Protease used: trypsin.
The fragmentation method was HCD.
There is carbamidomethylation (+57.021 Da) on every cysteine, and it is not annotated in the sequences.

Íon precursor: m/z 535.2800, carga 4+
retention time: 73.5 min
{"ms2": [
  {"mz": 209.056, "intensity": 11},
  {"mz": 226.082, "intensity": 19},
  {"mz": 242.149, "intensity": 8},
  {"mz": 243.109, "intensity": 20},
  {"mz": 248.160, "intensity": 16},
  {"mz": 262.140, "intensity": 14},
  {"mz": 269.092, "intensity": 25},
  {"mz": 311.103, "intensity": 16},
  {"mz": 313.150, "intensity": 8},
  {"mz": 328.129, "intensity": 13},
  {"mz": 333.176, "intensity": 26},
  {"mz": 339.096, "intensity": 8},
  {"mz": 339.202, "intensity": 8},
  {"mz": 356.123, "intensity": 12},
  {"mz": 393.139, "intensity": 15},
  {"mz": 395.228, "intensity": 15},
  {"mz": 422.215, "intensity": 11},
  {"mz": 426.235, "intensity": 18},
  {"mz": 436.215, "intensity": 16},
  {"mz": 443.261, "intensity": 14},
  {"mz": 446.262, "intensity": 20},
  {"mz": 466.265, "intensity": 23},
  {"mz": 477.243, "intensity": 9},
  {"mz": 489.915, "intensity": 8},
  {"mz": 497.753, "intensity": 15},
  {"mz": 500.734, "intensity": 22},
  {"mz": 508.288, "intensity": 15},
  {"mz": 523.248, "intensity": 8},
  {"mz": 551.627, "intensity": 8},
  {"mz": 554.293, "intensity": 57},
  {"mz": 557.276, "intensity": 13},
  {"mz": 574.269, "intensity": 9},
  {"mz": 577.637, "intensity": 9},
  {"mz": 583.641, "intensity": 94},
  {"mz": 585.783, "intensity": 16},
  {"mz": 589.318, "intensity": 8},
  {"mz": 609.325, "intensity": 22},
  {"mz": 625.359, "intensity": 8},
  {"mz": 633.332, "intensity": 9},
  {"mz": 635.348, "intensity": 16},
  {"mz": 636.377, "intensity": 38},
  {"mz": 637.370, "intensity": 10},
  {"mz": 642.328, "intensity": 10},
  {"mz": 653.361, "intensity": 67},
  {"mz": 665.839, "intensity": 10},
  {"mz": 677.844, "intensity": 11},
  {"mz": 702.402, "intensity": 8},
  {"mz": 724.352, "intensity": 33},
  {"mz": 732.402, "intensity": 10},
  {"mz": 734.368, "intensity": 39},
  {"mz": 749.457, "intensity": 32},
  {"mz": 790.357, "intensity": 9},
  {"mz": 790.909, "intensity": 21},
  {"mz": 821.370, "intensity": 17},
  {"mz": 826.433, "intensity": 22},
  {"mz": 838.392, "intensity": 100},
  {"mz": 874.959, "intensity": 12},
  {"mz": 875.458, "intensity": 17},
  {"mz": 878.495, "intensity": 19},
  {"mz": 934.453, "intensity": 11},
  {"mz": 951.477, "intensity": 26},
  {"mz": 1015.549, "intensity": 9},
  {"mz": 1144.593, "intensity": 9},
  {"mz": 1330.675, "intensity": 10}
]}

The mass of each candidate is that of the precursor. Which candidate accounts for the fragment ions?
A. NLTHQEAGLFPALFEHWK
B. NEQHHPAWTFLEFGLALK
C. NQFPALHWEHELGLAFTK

The answer is NQFPALHWEHELGLAFTK, option C. The b and y ion matches total 0 for A, 0 for B and 19 for C.

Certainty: very strong, 99%
Assigned peaks: 248.16 is y2 +TK, 395.23 is y3 +F, 466.27 is y4 +A, 636.38 is y6 +GL, 749.46 is y7 +L, 878.50 is y8 +E, 1015.55 is y9 +H, 508.29 is y9^2, 1144.59 is y10 +E, 1330.68 is y11 +W, 665.84 is y11^2, 734.37 is y12^2 +H, 489.92 is y12^3, 790.91 is y13^2 +L, 826.43 is y14^2 +A, 874.96 is y15^2 +P, 583.64 is y15^3, 243.11 is b2 +NQ, 497.75 is b8^2, 226.08 is b2-NH3, 242.15 is internal GLA, 875.46 is y15^2 M+1